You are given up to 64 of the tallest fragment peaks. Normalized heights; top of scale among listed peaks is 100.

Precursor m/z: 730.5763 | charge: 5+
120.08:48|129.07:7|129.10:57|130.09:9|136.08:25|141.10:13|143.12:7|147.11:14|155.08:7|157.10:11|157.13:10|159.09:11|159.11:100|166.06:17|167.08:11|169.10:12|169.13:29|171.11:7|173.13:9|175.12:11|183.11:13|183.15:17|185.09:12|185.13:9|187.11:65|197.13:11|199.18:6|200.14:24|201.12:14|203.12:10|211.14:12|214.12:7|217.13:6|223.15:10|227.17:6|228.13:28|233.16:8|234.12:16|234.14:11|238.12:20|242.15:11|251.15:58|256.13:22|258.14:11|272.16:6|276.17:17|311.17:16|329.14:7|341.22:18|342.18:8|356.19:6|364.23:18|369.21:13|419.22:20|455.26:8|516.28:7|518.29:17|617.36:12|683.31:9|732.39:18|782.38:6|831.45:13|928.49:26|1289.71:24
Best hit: IHLSSMDYNHGFSLQPVNINIQVIPGYEHVVK, 60%
Neutral mass: 3647.845 Da
Peak annotations: imm. F = 120.08, y1-18 = 129.10, y1-17 = 130.09, imm. Y = 136.08, y1 = 147.11, y3(2+) = 173.13, a2 = 223.15, b2 = 251.15, PVN internal = 311.17, INI internal = 341.22, NIN internal = 342.18, NIQ internal = 356.19, b3 = 364.23, NINI internal = 455.26, y8 = 928.49

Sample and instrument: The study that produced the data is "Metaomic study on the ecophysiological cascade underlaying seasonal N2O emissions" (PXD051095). Sample details: organism: wastewater treatment plant microbial community; extract: total protein, tryptic peptides. The peptides result from digestion with trypsin. Fragmentation was carried out by HCD, with Q Exactive Plus as the instrument.